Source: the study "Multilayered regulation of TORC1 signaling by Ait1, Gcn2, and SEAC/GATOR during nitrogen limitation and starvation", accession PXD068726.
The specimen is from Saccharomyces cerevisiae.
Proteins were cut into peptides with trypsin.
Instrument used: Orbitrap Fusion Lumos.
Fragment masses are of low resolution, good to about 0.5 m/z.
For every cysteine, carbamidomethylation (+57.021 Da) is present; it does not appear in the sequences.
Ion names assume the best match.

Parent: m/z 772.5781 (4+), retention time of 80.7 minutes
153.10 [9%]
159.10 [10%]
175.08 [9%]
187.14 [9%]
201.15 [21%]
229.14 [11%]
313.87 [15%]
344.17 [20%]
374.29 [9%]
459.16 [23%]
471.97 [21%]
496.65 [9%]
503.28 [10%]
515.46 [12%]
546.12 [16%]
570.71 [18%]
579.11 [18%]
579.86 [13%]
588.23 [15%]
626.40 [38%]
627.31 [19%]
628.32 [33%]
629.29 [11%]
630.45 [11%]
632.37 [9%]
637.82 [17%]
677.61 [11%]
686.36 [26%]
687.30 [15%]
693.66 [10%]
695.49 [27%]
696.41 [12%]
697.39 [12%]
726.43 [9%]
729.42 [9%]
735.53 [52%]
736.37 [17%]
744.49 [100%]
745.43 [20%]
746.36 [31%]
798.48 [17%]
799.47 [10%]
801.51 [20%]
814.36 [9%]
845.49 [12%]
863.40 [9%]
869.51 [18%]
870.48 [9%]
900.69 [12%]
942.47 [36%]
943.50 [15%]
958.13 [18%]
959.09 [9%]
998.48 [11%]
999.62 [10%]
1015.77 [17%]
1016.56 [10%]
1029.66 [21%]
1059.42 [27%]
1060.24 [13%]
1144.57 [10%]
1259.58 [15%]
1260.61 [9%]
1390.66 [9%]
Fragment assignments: 374.29 is y3, 503.28 is y4, 632.37 is y5, 746.36 is y6, 845.49 is y7, 942.47 is y8, 471.97 is y8++, 1029.66 is y9, 515.46 is y9++, 1144.57 is y10, 1259.58 is y11, 1390.66 is y12, 729.42 is y6-NH3, 686.36 is b6-H2O, 588.23 is b11-H3PO4++, 628.32 is b11-H2O++, 496.65 is b13+++ or y13+++, 735.53 is b13-H2O++ or y13-H2O++, 744.49 is y13++ or b13++, 687.30 is b6-H2O iso1, 943.50 is y8 iso1, 1260.61 is y11 iso1
Best match: ESVHNHS(ph)DGDDVDIPMDDSPVNEEARK [55%] / ES(ph)VHNHSDGDDVDIPMDDSPVNEEARK [45%]
Organism: Saccharomyces cerevisiae
Observed mass: 3086.283 Da